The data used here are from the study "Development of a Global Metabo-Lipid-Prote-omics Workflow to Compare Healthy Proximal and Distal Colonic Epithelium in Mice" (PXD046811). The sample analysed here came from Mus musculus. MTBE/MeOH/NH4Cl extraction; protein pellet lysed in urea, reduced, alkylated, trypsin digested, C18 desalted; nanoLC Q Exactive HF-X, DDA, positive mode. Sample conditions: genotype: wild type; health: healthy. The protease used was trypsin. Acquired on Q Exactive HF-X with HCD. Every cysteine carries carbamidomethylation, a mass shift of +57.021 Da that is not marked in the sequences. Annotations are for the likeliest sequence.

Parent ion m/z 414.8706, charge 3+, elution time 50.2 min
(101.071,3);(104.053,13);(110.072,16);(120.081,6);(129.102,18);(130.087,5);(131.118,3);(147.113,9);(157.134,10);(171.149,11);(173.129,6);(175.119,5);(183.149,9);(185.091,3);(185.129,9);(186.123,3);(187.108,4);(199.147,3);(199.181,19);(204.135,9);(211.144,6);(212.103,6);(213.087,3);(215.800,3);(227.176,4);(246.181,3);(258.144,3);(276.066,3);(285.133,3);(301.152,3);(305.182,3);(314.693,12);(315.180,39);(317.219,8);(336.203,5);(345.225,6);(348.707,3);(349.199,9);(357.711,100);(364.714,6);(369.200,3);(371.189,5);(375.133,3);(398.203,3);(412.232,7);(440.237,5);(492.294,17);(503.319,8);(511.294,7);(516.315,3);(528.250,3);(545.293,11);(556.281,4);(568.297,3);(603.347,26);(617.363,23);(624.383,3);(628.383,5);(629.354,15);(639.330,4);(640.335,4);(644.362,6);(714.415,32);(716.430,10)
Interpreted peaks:
m/z 129.102: y1-H2O
m/z 110.072: immonium H
m/z 104.053: immonium M
m/z 147.113: y1
m/z 511.294: y4
m/z 412.232: y3
m/z 371.189: y10^3
m/z 130.087: y1-NH3
m/z 556.281: y10^2
m/z 258.144: y2-NH3
m/z 101.071: immonium Q
m/z 624.383: y5
Possible peptides:
1) MPDGSMLVHQK 90%
Chemical formula: C52H87N15O16S2; Calculated monoisotopic mass: 1241.5897 Da; Precursor error: +0.2 ppm; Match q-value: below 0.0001; Order taken from the database: P2-M6, H9-Q10
Probable second peptide in the scan: LPNSVLGK/2 at m/z 414.25, with y2 204.135, b2 211.144, y3 317.219, y5 503.319, y6 617.363, y7 714.415